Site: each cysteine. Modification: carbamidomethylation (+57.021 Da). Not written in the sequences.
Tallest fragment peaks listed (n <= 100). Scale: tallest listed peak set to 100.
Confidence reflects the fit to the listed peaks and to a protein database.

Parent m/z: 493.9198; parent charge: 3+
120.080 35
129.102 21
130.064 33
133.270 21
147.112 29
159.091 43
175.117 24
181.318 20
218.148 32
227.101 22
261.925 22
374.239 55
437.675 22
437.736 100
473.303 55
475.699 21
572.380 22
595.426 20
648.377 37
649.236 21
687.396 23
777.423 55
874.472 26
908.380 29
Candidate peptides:
  KSFEDWDVVGVAK, probability 99%
Calculated monoisotopic mass: 1478.7405 Da; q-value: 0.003; From protein: Guanyl-specific ribonuclease pgl-1 (pgl-1, Q9TZQ3); Taxon: Caenorhabditis elegans; Stretches of unproven order: K1-W6, G10-V11
Assignments: immonium F 120.080, y1-H2O 129.102, y1 147.112, immonium W 159.091, y2 218.148, y4 374.239, y5 473.303, y6 572.380, y7 687.396, b7 908.380

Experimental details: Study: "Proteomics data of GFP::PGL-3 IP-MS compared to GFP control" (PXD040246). This one is from Caenorhabditis elegans. The sample: material: embryos; treatment: heat stress (26 °C); extract: GFP-Trap immunoprecipitation. Proteins were digested with trypsin. Setup: Orbitrap Exploris 480, HCD.